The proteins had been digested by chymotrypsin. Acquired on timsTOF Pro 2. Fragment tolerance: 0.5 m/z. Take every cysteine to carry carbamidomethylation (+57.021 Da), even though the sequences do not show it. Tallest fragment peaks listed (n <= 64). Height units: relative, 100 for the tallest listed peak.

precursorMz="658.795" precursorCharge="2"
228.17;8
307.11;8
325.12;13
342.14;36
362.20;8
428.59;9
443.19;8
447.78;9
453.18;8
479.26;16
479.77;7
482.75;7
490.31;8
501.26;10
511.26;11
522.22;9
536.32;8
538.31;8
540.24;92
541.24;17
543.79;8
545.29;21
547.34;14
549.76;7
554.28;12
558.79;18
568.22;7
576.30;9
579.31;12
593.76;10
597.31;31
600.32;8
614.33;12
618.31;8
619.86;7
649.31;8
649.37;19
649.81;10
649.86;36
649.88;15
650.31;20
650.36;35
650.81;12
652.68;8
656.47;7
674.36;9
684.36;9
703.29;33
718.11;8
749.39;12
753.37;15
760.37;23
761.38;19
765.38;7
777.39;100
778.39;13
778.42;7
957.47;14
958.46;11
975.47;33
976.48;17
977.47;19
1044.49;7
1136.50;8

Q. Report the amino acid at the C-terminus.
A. Y (tyrosine).

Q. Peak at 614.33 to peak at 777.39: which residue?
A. Delta = 163.06; match: tyrosine (Y) (residue mass 163.06).

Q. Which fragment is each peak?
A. 342.14 [y_2] | 443.19 [y_3] | 540.24 [y_4] | 703.29 [y_5] | 614.33 [b_5] | 777.39 [b_6] | 975.47 [b_8] | 568.22 [b_9^2] | 325.12 [y_2-NH3] | 522.22 [y_4-H2O] | 597.31 [b_5-NH3] | 760.37 [b_6-NH3] | 957.47 [b_8-H2O] | 749.39 [a_6] | 649.86 [precursor-H2O^2] | 541.24 [y_4 iso1] | 778.39 [b_6 iso1] | 976.48 [b_8 iso1]

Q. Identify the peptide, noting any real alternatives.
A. KEIENYPTCY
Estimated probability: 99%
Not ruled out: nothing close

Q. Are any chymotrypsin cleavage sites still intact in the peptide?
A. Zero missed sites.

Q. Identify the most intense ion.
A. The peak at m/z 777.39 is assigned to b_6, which represents the first 6 residues (KEIENY), charge 1+.

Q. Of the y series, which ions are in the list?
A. y2, y3, y4 and y5.